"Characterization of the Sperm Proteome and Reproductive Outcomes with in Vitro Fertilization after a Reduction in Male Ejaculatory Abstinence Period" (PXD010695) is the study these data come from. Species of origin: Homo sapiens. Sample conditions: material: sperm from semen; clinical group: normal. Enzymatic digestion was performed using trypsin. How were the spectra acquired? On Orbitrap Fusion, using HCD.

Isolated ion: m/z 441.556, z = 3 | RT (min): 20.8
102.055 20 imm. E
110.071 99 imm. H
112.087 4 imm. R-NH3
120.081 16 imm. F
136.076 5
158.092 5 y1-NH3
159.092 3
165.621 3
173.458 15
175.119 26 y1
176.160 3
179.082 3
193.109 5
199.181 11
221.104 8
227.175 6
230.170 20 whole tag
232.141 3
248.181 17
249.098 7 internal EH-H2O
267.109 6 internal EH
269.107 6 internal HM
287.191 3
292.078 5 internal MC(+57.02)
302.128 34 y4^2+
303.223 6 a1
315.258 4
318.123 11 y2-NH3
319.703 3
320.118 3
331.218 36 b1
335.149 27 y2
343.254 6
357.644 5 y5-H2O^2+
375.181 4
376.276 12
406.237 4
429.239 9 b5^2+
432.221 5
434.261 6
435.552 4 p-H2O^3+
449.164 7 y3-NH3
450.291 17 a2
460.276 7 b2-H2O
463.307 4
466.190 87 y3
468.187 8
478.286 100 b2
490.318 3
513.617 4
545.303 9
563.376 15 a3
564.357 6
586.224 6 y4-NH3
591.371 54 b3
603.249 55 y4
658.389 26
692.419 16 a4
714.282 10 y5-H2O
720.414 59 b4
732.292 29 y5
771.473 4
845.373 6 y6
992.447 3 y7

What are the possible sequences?
  (+229.16)-TFLEHMC(+57.02)R (prob. 99%)